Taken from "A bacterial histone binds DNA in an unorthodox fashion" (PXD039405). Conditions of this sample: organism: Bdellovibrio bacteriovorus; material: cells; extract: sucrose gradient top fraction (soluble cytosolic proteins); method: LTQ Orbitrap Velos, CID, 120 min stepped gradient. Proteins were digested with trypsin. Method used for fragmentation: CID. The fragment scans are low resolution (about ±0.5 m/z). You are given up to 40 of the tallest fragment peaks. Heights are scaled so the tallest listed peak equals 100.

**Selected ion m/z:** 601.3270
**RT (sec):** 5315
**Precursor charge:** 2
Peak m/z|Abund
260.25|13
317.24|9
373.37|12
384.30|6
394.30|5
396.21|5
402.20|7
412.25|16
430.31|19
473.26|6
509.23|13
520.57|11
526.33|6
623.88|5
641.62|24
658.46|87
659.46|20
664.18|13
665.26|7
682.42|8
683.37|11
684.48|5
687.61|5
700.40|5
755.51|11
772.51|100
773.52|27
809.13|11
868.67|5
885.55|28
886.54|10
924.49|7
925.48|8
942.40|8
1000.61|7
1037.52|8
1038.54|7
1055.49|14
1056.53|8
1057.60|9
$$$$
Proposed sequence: GSGDLNGVEIIK (very strong)
Formula: C51H88N14O19 | Calculated mass: 1200.6350 Da | Precursor error: +3.7 ppm | Bonds covered: 9 of 11 | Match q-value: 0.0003 | Organism: Bdellovibrio bacteriovorus | Residues whose order the peaks leave open: G1-S2, G7-V8
Labelled peaks: 772.51 -> y7, 658.46 -> y6, 885.55 -> y8, 773.52 -> y7 isotope, 659.46 -> y6 isotope, 430.31 -> b5, 412.25 -> b5-H2O, 1055.49 -> b11, 260.25 -> y2, 373.37 -> y3, 683.37 -> b8-NH3, 755.51 -> y7-NH3, 520.57 -> y10-H2O++, 886.54 -> y8 isotope, 1057.60 -> y10, 317.24 -> b4, 1056.53 -> b11 isotope, 942.40 -> b10, 925.48 -> b10-NH3, 1037.52 -> b11-H2O, 682.42 -> b8-H2O, 402.20 -> a5, 1000.61 -> y9, 924.49 -> b10-H2O, 526.33 -> b6-H2O, 868.67 -> y8-NH3, 700.40 -> b8, 684.48 -> b8-NH3 isotope